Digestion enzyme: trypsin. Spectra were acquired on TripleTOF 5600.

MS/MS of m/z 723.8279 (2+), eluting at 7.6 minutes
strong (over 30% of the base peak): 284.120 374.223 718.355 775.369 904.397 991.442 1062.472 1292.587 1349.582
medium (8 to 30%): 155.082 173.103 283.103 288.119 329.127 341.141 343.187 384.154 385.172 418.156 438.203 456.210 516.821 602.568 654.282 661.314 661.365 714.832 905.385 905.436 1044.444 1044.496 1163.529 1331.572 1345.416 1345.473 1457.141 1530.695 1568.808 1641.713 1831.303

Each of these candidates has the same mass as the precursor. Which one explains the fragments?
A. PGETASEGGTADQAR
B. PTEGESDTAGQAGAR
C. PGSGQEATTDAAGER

PGETASEGGTADQAR (A). Matches among the b and y ions: 13 for A, 3 for B and 3 for C.

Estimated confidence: near certain, 99%
Fragment ions: 155.082 = b2, 284.120 = b3, 288.119 = int GET, 385.172 = b4, 438.203 = b5-H2O, 456.210 = b5, 654.282 = b7-H2O, 661.314 = y6, 714.832 = precursor-H2O 2+, 718.355 = y7, 775.369 = y8, 904.397 = y9, 991.442 = y10, 1062.472 = y11, 1163.529 = y12, 1292.587 = y13, 1331.572 = y14-H2O, 1349.582 = y14